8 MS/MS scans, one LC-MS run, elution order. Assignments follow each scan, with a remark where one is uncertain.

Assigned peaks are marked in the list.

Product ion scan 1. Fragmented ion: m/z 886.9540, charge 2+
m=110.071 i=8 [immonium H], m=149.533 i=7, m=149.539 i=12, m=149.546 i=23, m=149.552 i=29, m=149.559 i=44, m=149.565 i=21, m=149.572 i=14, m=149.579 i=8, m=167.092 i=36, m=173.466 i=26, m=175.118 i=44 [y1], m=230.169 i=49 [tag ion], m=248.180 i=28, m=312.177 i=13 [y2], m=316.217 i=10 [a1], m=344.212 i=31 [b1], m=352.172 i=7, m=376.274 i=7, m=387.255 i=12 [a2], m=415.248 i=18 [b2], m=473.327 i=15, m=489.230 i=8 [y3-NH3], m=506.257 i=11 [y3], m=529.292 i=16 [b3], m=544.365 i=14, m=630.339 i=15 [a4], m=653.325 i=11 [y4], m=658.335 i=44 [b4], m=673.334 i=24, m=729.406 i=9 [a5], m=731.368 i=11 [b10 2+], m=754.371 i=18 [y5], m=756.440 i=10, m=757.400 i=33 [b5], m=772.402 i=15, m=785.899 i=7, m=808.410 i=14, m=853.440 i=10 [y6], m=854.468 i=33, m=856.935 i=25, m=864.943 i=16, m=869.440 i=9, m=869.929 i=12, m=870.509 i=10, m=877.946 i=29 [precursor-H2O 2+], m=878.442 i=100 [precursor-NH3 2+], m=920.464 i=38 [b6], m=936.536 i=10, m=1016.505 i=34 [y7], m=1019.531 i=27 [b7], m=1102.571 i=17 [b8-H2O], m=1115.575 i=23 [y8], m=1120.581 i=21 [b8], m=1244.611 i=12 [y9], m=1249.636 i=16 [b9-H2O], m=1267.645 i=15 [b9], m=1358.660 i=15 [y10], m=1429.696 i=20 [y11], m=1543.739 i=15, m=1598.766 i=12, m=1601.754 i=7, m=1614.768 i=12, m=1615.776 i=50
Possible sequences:
1. [TMT6plex]-NANEVYVTFH[Carbamidomethyl]HR (likely)

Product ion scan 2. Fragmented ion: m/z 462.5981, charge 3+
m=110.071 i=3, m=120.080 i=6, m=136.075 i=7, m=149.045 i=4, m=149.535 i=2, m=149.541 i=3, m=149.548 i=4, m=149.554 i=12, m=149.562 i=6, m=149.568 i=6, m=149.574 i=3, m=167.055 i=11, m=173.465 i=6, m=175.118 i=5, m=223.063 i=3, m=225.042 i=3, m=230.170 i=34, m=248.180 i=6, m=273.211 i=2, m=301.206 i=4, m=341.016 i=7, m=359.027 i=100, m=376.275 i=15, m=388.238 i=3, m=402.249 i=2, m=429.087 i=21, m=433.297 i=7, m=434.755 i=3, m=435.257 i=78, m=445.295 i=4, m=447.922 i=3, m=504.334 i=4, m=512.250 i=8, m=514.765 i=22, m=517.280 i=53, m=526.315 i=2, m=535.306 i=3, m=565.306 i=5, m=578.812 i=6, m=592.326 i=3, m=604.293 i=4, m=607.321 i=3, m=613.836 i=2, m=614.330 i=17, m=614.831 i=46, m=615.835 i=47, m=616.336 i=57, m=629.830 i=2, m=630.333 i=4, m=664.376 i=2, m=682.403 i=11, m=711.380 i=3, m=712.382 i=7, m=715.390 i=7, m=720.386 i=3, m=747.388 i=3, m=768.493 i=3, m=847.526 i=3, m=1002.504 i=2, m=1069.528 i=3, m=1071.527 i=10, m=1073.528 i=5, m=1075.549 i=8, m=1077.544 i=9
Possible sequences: unassigned

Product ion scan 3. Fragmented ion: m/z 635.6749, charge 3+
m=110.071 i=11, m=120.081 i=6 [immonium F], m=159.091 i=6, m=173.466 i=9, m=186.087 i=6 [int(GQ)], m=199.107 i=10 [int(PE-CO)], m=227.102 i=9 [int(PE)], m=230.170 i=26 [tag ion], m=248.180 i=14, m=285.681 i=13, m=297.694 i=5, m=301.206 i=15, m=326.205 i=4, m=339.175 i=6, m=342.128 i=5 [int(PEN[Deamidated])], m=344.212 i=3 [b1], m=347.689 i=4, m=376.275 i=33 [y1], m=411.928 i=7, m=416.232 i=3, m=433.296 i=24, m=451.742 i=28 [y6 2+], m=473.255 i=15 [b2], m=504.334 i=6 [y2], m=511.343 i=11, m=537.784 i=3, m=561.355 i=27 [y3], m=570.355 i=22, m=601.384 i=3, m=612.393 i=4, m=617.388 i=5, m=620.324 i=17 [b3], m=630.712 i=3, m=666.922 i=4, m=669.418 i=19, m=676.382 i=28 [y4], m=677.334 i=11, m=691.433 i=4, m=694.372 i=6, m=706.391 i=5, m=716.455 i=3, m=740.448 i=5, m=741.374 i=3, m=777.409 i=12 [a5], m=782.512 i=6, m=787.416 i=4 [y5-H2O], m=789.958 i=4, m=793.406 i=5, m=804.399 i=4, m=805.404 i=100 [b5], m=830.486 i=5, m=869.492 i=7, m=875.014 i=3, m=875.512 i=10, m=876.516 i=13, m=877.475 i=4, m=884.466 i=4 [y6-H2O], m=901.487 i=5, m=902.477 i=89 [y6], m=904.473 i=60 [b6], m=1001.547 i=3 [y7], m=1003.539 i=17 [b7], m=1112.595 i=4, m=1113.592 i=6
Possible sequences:
1. [TMT6plex]-NEFGQVVPEN[Deamidated]GQK[TMT6plex] (near certain)
Elemental formula: C78[13C]8H135N19[15N]2O27 | Matched intensity: 62% | Backbone bonds with an ion: 10 of 12 | From protein: Beta-xylanase (CTHT_0050050, G0SBF1) | Protein positions: 56-68 | Organism: Chaetomium thermophilum

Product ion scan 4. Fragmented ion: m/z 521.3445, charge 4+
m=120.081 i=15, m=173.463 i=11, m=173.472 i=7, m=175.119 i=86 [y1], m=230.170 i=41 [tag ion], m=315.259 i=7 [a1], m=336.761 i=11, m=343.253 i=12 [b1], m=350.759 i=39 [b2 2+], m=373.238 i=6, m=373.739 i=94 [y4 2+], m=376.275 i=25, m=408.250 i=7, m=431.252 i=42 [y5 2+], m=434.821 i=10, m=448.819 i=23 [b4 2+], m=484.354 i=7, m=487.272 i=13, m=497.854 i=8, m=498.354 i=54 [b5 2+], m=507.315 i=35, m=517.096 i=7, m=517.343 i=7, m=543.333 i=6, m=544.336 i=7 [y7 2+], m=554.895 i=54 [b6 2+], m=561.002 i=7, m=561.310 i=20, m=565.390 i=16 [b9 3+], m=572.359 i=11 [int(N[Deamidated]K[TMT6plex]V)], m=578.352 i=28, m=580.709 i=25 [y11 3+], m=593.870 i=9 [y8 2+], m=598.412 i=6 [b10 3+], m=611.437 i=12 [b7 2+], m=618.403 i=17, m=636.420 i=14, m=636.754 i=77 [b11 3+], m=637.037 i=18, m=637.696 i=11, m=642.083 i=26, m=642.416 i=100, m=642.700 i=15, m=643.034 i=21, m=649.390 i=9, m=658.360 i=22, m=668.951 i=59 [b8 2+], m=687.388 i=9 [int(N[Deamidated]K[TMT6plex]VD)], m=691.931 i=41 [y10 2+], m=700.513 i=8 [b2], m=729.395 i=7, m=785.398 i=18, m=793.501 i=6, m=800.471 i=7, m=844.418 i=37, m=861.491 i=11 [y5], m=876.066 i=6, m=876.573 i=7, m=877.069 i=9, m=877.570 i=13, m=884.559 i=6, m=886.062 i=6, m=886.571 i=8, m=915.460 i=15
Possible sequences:
1. [TMT6plex]-IK[TMT6plex]PVVIIN[Deamidated]K[TMT6plex]VDR (near certain)
Elemental formula: C88[13C]12H175N20[15N]3O23 | Matched intensity: 54% | Backbone bonds with an ion: 10 of 11 | From protein: Elongation factor 2 (CTHT_0033570, G0S5T7) | Protein positions: 153-164 | Organism: Chaetomium thermophilum

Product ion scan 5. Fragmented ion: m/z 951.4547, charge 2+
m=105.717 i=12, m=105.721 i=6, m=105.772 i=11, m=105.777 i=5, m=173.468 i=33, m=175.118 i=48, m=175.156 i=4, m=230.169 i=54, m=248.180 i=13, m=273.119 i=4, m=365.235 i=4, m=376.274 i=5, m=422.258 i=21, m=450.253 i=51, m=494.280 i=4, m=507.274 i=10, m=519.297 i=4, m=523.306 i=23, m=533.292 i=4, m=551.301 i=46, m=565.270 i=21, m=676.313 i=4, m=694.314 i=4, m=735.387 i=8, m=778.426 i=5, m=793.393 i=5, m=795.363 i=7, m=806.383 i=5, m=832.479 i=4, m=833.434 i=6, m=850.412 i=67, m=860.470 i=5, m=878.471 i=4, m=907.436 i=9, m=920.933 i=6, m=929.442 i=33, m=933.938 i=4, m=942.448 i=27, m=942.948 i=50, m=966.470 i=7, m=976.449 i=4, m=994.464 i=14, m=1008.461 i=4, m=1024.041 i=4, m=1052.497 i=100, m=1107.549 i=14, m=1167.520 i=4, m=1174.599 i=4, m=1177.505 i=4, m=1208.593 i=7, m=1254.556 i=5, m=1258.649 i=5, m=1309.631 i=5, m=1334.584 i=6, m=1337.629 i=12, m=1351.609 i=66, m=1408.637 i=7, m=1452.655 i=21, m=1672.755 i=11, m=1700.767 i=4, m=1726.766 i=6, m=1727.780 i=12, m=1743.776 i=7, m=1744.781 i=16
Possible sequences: unidentified

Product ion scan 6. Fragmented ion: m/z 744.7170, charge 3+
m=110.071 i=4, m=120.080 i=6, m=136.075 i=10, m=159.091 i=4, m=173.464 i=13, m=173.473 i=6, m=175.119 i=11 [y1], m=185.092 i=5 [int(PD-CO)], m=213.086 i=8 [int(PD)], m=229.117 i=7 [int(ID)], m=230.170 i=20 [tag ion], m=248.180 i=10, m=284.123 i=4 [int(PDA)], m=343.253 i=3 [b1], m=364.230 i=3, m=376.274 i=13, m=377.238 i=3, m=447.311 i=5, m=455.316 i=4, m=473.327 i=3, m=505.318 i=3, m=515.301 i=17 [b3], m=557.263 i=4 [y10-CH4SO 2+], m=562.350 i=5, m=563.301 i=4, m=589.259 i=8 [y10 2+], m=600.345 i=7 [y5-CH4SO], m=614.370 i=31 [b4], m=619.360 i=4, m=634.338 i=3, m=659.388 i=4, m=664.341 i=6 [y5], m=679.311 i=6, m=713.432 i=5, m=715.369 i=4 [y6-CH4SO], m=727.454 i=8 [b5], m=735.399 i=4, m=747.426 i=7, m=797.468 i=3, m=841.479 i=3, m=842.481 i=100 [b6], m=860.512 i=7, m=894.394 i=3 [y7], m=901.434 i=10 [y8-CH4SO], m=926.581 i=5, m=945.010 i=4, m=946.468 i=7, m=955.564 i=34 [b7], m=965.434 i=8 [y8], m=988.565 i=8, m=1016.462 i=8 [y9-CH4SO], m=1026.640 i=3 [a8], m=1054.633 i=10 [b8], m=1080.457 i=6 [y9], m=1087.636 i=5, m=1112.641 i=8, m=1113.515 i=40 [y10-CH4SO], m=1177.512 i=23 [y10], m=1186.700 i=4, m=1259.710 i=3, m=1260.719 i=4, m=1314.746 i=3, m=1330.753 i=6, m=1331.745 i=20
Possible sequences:
1. [TMT6plex]-IGDVIDLVPDADDQM[Oxidation]LTR at M+1 (near certain)
Elemental formula: C92[13C]4H160N23[15N]O34S | Matched intensity: 64% | Backbone bonds with an ion: 12 of 17 | From protein: E3 ubiquitin-protein ligase RSP5 (RSP5, G0S9J5) | Protein positions: 101-118 | Organism: Chaetomium thermophilum

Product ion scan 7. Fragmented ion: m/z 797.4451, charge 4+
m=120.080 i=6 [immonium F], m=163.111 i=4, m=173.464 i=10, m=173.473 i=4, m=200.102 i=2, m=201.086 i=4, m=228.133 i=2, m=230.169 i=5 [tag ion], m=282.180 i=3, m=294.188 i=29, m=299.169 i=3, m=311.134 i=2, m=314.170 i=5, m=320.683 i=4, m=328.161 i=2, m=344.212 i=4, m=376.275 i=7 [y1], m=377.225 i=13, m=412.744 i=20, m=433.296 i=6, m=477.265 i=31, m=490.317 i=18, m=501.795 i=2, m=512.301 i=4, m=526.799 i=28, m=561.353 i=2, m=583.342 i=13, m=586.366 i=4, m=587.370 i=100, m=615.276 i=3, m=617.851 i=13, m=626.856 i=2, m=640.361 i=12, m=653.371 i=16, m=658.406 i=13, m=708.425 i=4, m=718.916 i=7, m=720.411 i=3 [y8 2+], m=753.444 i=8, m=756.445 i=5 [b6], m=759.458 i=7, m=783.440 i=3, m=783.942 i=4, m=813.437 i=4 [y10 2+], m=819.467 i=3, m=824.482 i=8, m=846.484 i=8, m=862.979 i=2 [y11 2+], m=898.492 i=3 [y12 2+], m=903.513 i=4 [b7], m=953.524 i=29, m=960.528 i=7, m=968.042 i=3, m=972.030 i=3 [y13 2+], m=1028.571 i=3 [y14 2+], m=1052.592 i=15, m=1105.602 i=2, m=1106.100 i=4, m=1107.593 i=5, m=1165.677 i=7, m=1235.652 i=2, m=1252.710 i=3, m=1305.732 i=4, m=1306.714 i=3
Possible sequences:
1. [TMT6plex]-LAAEAAFVQLFAVADEESK[TMT6plex]VFDK[TMT6plex] at M+1 (very likely)
Elemental formula: C139[13C]12H236N29[15N]3O42 | Matched intensity: 8% | Backbone bonds with an ion: 9 of 22 | From protein: Ribosomal protein L19 (CTHT_0047080, G0S9T3) | Protein positions: 2582-2604 | Organism: Chaetomium thermophilum

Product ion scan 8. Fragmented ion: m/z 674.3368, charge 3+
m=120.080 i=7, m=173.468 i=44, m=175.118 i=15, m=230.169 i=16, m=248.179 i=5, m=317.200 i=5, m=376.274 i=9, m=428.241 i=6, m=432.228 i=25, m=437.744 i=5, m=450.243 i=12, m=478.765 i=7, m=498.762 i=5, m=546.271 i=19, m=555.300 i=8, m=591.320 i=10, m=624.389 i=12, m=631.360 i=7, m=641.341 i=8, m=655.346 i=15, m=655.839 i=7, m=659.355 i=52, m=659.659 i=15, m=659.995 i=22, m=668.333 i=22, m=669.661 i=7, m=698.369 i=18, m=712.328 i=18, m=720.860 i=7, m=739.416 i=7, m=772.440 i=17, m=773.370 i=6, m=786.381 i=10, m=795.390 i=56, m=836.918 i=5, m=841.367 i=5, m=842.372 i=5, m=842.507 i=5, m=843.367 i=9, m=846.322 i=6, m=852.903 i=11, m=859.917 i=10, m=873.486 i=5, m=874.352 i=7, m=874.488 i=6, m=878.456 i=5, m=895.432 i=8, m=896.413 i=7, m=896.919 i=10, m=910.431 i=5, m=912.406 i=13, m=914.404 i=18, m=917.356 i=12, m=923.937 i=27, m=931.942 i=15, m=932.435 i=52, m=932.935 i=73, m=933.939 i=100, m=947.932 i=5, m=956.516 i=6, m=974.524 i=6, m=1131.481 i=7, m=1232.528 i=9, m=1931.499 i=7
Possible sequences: unassigned

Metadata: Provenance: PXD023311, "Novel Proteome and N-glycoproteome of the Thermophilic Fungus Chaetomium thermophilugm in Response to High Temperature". The sample originates from Thermochaetoides thermophila. Sample conditions: strain: CGMCC 3.17990; material: mycelium; medium: CCM medium; time: 3 days growth; temperature: 30, 50 and 55 °C mixed in one TMT set; fraction: 6. The proteins were cleaved with trypsin. Data were collected with HCD fragmentation on Q Exactive Plus.